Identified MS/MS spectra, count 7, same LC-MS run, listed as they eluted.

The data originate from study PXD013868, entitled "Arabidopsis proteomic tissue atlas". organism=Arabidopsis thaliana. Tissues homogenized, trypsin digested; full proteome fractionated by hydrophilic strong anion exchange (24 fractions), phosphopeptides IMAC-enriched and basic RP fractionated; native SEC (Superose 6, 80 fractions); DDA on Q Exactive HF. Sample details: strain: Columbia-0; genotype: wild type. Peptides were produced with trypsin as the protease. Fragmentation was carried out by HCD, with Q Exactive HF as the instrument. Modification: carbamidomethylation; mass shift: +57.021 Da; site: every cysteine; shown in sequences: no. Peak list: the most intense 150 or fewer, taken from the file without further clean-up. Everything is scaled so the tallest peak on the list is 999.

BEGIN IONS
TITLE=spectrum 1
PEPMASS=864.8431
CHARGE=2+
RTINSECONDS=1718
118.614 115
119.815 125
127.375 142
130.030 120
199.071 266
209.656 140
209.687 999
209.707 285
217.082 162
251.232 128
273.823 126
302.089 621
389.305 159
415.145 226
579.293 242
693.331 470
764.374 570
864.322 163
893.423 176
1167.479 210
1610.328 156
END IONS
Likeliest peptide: ESESENCEANGSM[+15.9949]LR, probability 90%
Matched intensity: 41%; Bonds covered: 6 of 14
Ion assignments: 764.374 y7; 693.331 y6; 199.071 b2-H2O; 579.293 y5; 415.145 b4-H2O; 1167.479 y10; 893.423 y8; 217.082 b2

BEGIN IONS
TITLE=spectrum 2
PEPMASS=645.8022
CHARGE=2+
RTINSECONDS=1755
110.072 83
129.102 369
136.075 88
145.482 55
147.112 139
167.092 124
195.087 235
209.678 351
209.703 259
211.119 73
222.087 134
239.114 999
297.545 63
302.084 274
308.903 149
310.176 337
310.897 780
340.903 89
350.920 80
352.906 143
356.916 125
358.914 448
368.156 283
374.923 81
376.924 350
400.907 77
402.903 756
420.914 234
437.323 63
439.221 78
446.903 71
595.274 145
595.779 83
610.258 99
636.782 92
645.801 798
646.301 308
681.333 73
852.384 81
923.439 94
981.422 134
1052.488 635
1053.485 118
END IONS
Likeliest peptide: THENQIEEYK, probability 99%
Matched intensity: 50%; Bonds covered: 7 of 9
Ion assignments: 239.114 b2; 645.801 prec++; 1052.488 y8; 129.102 y1-H2O; 310.176 y2; 646.301 prec++ 13C; 368.156 b3; 595.274 y9++; 147.112 y1; 981.422 b8; 1053.485 y8 13C; 610.258 b5; 923.439 y7; 136.075 immonium Y; 110.072 immonium H; 595.779 y9++ 13C; 852.384 b7; 439.221 y3; 211.119 a2; 681.333 y5

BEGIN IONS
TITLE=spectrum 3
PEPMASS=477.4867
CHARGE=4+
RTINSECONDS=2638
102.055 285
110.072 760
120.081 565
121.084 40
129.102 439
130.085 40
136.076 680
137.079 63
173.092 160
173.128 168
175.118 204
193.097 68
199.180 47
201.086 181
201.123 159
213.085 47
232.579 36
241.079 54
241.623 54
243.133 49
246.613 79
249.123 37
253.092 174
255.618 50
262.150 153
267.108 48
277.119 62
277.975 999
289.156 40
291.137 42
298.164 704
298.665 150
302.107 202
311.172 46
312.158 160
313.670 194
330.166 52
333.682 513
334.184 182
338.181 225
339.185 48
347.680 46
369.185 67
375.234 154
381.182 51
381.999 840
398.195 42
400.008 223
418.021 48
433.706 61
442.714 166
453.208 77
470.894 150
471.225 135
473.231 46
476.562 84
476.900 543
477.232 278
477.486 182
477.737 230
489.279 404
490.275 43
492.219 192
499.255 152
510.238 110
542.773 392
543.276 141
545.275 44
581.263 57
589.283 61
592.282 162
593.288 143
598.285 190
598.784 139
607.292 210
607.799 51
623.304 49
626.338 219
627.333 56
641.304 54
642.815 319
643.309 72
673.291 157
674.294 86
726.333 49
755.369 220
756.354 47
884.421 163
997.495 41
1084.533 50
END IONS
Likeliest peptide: HDKEIAESLEEHNISR, probability 99%
Matched intensity: 39%; Bonds covered: 14 of 15
Ion assignments: 110.072 immonium H; 489.279 y4; 542.773 y9++; 642.815 y11++; 102.055 immonium E; 477.737 prec++++ 13C; 755.369 y6; 626.338 y5; 607.292 y10++; 175.118 y1; 313.670 y5++; 492.219 b4-H2O; 598.285 y10-H2O++; 477.486 prec++++; 253.092 b2; 442.714 y7++; 884.421 y7; 312.158 b5++; 375.234 y3; 262.150 y2; 499.255 y8++; 543.276 y9++ 13C; 598.784 y10-H2O++ 13C; 510.238 b4; 246.613 b4-H2O++; 369.185 y6-H2O++; 433.706 y7-H2O++; 641.304 b11++; 330.166 int. ESL; 607.799 y10++ 13C; 381.182 b3; 255.618 b4++; 1084.533 y9; 623.304 b5; 347.680 b6++; 473.231 prec-NH3++++; 997.495 y8

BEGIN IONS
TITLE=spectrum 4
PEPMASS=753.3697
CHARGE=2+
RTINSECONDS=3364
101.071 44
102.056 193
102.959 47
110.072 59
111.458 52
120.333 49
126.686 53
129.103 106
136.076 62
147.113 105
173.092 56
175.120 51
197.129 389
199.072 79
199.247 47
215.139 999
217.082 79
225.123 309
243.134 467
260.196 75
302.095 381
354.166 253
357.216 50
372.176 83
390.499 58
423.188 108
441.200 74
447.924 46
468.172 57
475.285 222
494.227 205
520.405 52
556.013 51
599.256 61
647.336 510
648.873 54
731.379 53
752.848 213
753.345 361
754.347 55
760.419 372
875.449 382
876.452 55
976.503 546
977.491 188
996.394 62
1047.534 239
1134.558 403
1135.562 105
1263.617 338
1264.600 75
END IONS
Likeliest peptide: EIESATDLGDTNIK, probability 99%
Matched intensity: 68%; Bonds covered: 10 of 13
Ion assignments: 215.139 a2; 976.503 y9; 647.336 y6; 243.134 b2; 1134.558 y11; 875.449 y8; 760.419 y7; 1263.617 y12; 225.123 b2-H2O; 354.166 b3-H2O; 1047.534 y10; 475.285 y4; 102.056 a1; 129.103 y1-H2O; 147.113 y1; 1135.562 y11 13C; 372.176 b3; 217.082 int. ES; 199.072 int. ES-H2O; 260.196 y2; 441.200 b4-H2O; 173.092 int. AT; 876.452 y8 13C; 357.216 y3-NH3

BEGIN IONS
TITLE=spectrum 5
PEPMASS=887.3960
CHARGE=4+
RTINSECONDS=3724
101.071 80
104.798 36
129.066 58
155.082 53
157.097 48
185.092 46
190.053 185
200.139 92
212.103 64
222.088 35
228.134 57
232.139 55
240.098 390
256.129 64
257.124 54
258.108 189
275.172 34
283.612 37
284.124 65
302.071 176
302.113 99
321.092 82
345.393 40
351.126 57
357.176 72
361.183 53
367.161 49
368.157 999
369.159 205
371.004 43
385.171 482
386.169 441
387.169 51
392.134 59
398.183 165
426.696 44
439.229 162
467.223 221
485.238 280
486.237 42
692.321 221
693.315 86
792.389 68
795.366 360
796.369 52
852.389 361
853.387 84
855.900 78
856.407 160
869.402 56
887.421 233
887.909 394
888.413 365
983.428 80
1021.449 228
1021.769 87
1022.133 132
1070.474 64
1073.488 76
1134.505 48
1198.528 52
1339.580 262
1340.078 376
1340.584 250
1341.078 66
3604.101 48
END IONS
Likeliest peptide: EQQVPSAEPGEYSPMPHHSSLSTSMGPSSYEGR, probability 90%
Matched intensity: 66%; Bonds covered: 10 of 32
Ion assignments: 368.157 b3-H2O; 385.171 int. PSAE; 386.169 b3; 240.098 b2-H2O; 1340.078 y25++ 13C; 852.389 y8; 795.366 y7; 485.238 b4; 1339.580 y25++; 1340.584 y25++ 13C2; 1021.449 y29+++; 467.223 b4-H2O; 369.159 b3-H2O 13C; 258.108 b2; 398.183 y7++; 200.139 int. QV-CO; 853.387 y8 13C; 101.071 immonium Q; 983.428 y9; 1341.078 y25++ 13C3; 284.124 int. EPG; 1070.474 y10; 256.129 int. PSA; 228.134 int. QV; 869.402 b8; 232.139 y2; 257.124 int. QQ; 155.082 int. PG; 361.183 y3; 796.369 y7 13C; 387.169 b3 13C; 1134.505 b11-H2O; 157.097 int. PS-CO; 185.092 int. PS; 426.696 y8++; 486.237 b4 13C

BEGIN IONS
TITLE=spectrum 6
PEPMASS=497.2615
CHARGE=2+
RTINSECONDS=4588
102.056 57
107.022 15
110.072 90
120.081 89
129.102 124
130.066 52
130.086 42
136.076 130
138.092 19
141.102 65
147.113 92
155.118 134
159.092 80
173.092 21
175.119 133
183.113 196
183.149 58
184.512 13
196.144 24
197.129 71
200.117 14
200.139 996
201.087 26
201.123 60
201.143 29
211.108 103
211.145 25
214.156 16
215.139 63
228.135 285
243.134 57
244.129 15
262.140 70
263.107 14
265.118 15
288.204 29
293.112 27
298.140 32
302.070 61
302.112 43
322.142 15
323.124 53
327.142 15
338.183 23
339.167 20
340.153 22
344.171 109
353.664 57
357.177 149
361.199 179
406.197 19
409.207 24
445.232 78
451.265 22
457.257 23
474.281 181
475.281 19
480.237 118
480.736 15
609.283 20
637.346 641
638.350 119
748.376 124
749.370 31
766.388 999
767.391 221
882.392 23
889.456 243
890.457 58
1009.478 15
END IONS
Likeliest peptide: NLEYIWR, probability 99%
Matched intensity: 67%; Bonds covered: 5 of 6
Ion assignments: 766.388 y5; 200.139 a2; 637.346 y4; 228.135 b2; 767.391 y5 13C; 474.281 y3; 361.199 y2; 357.177 b3; 175.119 y1; 136.076 immonium Y; 748.376 y5-H2O; 638.350 y4 13C; 344.171 y2-NH3; 211.108 b2-NH3; 159.092 immonium W; 215.139 int. LE-CO; 102.056 immonium E; 243.134 int. LE; 201.143 a2 13C; 293.112 int. EY; 457.257 y3-NH3; 340.153 b3-NH3; 339.167 b3-H2O; 475.281 y3 13C; 406.197 int. LEY; 265.118 int. EY-CO

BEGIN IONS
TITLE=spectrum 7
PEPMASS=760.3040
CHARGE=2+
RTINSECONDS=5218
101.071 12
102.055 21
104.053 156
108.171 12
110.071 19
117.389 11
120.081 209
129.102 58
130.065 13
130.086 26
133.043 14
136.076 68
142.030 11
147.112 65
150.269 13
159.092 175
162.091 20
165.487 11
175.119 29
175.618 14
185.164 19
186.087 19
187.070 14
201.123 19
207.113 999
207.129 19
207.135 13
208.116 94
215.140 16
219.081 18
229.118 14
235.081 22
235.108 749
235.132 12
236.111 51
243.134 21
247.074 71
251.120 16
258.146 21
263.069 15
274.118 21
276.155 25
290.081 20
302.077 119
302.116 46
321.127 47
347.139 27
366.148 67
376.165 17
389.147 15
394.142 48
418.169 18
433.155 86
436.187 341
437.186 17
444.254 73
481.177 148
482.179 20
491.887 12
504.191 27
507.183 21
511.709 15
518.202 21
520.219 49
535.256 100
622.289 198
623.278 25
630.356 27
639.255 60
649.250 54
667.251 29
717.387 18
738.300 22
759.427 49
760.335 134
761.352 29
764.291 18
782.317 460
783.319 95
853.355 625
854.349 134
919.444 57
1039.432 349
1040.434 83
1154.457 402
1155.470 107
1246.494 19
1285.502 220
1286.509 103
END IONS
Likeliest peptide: SFMDWACSVCEK, probability 99%
Matched intensity: 83%; Bonds covered: 10 of 11
Ion assignments: 207.113 a2; 235.108 b2; 853.355 y7; 782.317 y6; 1154.457 y9; 1039.432 y8; 436.187 y3; 1285.502 y10; 120.081 immonium F; 622.289 y5; 159.092 immonium W; 104.053 immonium M; 481.177 b4; 1155.470 y9 13C; 1286.509 y10 13C; 535.256 y4; 783.319 y6 13C; 208.116 a2 13C; 433.155 int. MDW; 1040.434 y8 13C; 247.074 int. MD; 366.148 b3; 147.112 y1; 129.102 y1-H2O; 649.250 b5-H2O; 236.111 b2 13C; 520.219 y8++; 394.142 int. FMD; 302.116 int. DW; 667.251 b5; 504.191 int. MDWA; 347.139 int. CSV; 130.086 y1-NH3; 276.155 y2; 738.300 b6; 274.118 int. DW-CO; 102.055 immonium E; 258.146 y2-H2O; 482.179 b4 13C; 290.081 int. CE; 219.081 int. MD-CO; 437.186 y3 13C; 511.709 y8-NH3++; 389.147 int. VCE; 133.043 immonium C(cam)